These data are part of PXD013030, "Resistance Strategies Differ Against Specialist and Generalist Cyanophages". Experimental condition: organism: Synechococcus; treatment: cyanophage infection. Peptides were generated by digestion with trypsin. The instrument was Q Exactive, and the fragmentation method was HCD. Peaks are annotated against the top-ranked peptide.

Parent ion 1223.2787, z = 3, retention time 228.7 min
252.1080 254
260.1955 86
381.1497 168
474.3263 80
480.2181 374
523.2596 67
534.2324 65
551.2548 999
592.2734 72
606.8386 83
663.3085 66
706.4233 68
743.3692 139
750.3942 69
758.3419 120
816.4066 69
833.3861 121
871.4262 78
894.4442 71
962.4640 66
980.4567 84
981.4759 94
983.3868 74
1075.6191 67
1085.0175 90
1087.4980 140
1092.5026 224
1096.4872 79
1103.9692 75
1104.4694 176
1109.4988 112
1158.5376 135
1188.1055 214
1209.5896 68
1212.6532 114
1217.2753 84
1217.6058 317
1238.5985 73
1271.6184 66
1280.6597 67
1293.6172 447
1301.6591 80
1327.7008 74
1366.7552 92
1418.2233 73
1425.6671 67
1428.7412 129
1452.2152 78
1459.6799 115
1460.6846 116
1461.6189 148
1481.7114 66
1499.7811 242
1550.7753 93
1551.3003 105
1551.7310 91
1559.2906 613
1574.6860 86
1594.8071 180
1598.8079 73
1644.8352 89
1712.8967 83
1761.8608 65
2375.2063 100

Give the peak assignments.
260.1955  y2+
474.3263  y4+
706.4233  y6+
1075.6191  y9+
606.8386  y10++
1327.7008  y11+
1428.7412  y12+
1499.7811  y13+
750.3942  y13++
1712.8967  y15+
2375.2063  y21+
1188.1055  y21++
1418.2233  y25++
1559.2906  y28++
1594.8071  y29++
252.1080  b2+
381.1497  b3+
480.2181  b4+
551.2548  b5+
833.3861  b8+
980.4567  b9+
1109.4988  b10+
1293.6172  b12+
1085.0175  b20++
1481.7114  b27++
1550.7753  y28-NH3++
534.2324  b5-NH3+
523.2596  a5+
1217.2753  p-H2O+++
1217.6058  p-NH3+++
592.2734  internal-PFFEA
663.3085  internal-PFFEAA

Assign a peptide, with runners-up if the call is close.
HNEVAPGQFELAPFFEAANVATDHQQLTMTILK - 0.99

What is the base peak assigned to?
The annotation at m/z 551.2548 is b5+, which stands for the first 5 residues (HNEVA), charge 1+.

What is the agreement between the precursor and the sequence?
Taking 1223.2786 as the calculated m/z, the error equals +0.1 ppm.